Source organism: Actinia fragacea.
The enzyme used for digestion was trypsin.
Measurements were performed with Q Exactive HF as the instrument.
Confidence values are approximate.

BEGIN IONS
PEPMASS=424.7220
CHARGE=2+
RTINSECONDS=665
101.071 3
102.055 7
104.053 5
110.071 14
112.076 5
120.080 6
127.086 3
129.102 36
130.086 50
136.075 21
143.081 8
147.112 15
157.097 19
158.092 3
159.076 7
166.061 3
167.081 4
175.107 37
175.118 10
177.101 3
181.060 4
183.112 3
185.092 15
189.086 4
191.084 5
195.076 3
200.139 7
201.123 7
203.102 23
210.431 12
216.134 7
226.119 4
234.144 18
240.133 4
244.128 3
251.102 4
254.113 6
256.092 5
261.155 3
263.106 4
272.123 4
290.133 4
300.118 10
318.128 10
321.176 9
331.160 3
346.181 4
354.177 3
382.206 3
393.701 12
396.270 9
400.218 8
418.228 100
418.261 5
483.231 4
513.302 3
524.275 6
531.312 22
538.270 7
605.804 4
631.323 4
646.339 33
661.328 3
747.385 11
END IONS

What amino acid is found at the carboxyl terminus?
K (lysine).

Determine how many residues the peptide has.
Residues: 8.

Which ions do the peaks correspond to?
- 129.10: y1-18
- 130.09: y1-17
- 147.11: y1
- 175.11: a2
- 185.09: b2-18
- 203.10: b2
- 216.13: y2-18
- 234.14: y2
- 254.11: int. PSS-18
- 272.12: int. PSS
- 290.13: a3
- 300.12: b3-18
- 318.13: b3
- 321.18: y3
- 400.22: y4-18
- 418.23: y4
- 513.30: y5-18
- 531.31: y5
- 646.34: y6
- 747.39: y7

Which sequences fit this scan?
TTDIPSSK (confident)

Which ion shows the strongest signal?
The ion y4 accounts for m/z 418.228: the last 4 residues (PSSK), charge 1+.

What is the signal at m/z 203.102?
Ion b2 is the peak at m/z 203.102: the first 2 residues (TT), charge 1+.

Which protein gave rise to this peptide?
Death-associated protein kinase 3-like (LOC116288077, A0A6P8H5A6, Actinia tenebrosa), residues 287 to 294.

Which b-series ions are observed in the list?
b2 and b3.